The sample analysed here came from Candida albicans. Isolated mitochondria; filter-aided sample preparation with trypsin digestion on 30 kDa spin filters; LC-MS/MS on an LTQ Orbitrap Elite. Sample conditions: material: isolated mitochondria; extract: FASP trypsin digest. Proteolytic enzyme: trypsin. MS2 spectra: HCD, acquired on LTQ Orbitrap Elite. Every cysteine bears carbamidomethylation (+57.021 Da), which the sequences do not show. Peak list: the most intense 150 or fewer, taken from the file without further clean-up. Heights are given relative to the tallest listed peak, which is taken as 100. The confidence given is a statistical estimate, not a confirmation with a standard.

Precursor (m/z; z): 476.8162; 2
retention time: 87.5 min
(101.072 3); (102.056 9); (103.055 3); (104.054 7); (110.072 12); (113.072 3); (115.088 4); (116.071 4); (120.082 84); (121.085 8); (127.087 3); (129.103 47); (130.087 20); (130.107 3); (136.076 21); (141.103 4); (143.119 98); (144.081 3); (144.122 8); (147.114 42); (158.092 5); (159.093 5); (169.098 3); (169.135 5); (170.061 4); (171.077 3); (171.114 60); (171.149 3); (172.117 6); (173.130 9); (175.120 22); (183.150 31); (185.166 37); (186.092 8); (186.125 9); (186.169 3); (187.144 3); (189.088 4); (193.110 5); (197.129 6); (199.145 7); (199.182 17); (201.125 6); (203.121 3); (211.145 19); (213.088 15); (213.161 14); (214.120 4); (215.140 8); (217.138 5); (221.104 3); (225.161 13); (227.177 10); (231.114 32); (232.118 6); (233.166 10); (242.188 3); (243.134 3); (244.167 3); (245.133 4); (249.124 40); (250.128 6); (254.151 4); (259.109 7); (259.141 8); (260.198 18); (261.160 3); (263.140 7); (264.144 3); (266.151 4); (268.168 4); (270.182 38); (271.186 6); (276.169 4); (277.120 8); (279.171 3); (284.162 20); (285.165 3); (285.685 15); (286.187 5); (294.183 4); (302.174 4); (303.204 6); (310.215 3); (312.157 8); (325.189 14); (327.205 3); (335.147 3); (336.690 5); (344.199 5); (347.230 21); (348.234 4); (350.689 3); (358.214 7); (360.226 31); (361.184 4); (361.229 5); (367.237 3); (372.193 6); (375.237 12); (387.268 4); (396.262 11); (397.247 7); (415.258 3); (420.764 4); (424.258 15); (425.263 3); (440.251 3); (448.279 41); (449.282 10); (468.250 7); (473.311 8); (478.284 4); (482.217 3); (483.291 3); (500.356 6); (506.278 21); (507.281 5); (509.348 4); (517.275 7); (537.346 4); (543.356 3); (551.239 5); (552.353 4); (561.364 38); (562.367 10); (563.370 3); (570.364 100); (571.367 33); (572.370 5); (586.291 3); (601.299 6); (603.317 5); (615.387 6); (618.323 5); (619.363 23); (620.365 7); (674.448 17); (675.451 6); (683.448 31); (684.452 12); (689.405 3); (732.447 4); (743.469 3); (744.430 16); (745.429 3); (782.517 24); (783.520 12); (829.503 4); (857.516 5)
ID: GIVLPIGGVK
Confidence: 99%
PTMs: none
Molecular formula: C45H81N11O11
Monoisotopic mass: 951.6117 Da
Mass error: +6.4 ppm
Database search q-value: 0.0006
Protein's organism: Candida albicans
Measured neutral mass: 951.618 Da
Interpreted peaks:
129.103,y1-H2O+
130.087,y1-NH3+
130.107,y1-H2O+ 13C
143.119,a2+
144.122,a2+ 13C
147.114,y1+
171.114,b2+
172.117,b2+ 13C
214.120,internal GGV
242.188,a3+
268.168,internal PIG
270.182,b3+
271.186,b3+ 13C
285.685,y6++
286.187,y6++ 13C
303.204,y3+
310.215,internal VLP
325.189,internal PIGG
327.205,internal IGGV
360.226,y4+
361.229,y4+ 13C
424.258,internal PIGGV
425.263,internal PIGGV 13C
473.311,y5+
570.364,y6+
571.367,y6+ 13C
572.370,y6+ 13C2
683.448,y7+
684.452,y7+ 13C
782.517,y8+
783.520,y8+ 13C